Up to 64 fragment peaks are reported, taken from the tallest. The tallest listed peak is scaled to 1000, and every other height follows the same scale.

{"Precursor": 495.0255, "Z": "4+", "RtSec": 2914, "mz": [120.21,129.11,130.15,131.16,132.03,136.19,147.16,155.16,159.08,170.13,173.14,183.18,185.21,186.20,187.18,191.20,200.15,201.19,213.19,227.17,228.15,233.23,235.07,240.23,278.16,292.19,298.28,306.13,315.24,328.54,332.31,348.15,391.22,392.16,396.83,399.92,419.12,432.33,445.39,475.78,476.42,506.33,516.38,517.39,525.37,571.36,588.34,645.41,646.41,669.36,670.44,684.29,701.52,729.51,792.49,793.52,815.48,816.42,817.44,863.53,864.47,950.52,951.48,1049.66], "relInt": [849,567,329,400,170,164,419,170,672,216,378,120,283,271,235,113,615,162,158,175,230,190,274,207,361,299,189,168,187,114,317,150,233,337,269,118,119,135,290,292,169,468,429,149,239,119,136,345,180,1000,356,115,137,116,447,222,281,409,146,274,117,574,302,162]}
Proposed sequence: WKGESLNIVSAFEALGKK 99%
Monoisotopic mass: 1976.0731 Da | Precursor mass error: -0.1 ppm | Intensity explained: 45% | Bond coverage: 13 of 17 | Protein match: Dihydroxy-acid dehydratase (ilvD, A0AAC9D341) | Measured neutral mass: 1976.073 Da | Residues the ladder does not order: W1-K2, G3-S5, G16-K17
Assignments:
| m/z | ion |
|---|---|
| 147.16 | y1 |
| 332.31 | y3 |
| 445.39 | y4 |
| 516.38 | y5 |
| 645.41 | y6 |
| 792.49 | y7 |
| 396.83 | y7^2+ |
| 863.53 | y8 |
| 432.33 | y8^2+ |
| 950.52 | y9 |
| 475.78 | y9^2+ |
| 1049.66 | y10 |
| 525.37 | y10^2+ |
| 315.24 | b2 |
| 588.34 | b5 |
| 701.52 | b6 |
| 815.48 | b7 |
| 129.11 | y1-H2O |
| 120.21 | Imm-F |
| 159.08 | Imm-W |
| 517.39 | y5 M+1 |
| 646.41 | y6 M+1 |
| 793.52 | y7 M+1 |
| 864.47 | y8 M+1 |
| 951.48 | y9 M+1 |

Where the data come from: Sample from Flavobacterium sp. 316. Conditions of this sample: strain: DSM2064 (UW101); treatment: phosphate replete; dose: 1.4 mM KH2PO4; medium: Minimal A medium with glucose. The digest was prepared with trypsin. The mass spectrometer was Orbitrap Fusion ETD. Expect fragment mass errors of up to 0.5 m/z.